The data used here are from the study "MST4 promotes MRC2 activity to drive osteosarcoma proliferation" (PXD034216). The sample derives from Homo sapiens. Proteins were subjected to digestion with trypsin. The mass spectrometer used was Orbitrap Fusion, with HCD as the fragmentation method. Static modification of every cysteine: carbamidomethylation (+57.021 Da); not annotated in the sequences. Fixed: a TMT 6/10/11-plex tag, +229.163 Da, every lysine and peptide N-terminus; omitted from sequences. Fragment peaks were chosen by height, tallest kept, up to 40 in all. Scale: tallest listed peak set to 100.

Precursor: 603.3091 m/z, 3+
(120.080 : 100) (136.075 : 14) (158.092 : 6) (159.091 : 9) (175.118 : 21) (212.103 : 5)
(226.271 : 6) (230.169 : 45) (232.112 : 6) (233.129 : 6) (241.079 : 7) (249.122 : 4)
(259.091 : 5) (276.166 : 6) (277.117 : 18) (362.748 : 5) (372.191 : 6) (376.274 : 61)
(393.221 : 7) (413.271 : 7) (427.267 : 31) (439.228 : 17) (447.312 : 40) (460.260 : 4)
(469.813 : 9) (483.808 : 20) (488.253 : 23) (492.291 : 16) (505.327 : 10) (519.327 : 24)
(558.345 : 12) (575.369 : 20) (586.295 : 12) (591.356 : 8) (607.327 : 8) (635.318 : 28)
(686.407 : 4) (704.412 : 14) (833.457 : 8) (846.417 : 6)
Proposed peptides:
* EEFPNENQVVFAR 0.99
Modifications: only the fixed ones
Formula: C78[13C]4H123N20[15N]O25
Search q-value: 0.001
From protein: Endoplasmic reticulum resident protein 44 (ERP44, Q9BS26)
Taxon: Homo sapiens
Assigned peaks: 120.080 (imm F) | 158.092 (y1-NH3+) | 175.118 (y1+) | 230.169 (tag ion) | 393.221 (y3+) | 460.260 (a2+) | 488.253 (b2+) | 492.291 (y4+) | 591.356 (y5+) | 607.327 (a3+) | 635.318 (b3+) | 833.457 (y7+) | 846.417 (b5+)